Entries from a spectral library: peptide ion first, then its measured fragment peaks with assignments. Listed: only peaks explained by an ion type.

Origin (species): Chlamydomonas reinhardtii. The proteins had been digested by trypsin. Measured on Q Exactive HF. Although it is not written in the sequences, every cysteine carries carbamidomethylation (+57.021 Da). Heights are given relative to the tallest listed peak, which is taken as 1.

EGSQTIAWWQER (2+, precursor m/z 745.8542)
159.091: 0.012 (W immonium)
175.118: 0.045 (y1)
304.161: 0.062 (y2)
618.299: 0.124 (y4)
804.375: 0.316 (y5)
875.405: 1.000 (y6)
1089.543: 0.440 (y8)
Match probability: 99%

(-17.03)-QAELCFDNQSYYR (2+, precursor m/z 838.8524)
120.081: 0.017 (F immonium)
136.075: 0.024 (Y immonium)
155.082: 0.015 (a2)
175.119: 0.078 (y1)
312.118: 0.076 (b3)
338.181: 0.058 (y2)
425.205: 0.069 (b4)
830.380: 0.586 (y6)
945.414: 0.437 (y7)
1092.468: 1.000 (y8)
Match probability: 99%

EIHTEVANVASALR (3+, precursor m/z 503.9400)
175.119: 0.121 (y1)
288.203: 0.042 (y2)
359.238: 0.057 (y3)
362.179: 0.046 (b3-H2O)
380.194: 0.057 (b3)
446.272: 0.618 (y4)
517.309: 1.000 (y5)
592.270: 0.181 (b5-H2O)
610.281: 0.249 (b5)
616.379: 0.115 (y6)
691.344: 0.282 (b6-H2O)
709.352: 0.430 (b6)
780.389: 0.297 (b7)
894.433: 0.791 (b8)
Match probability: 99%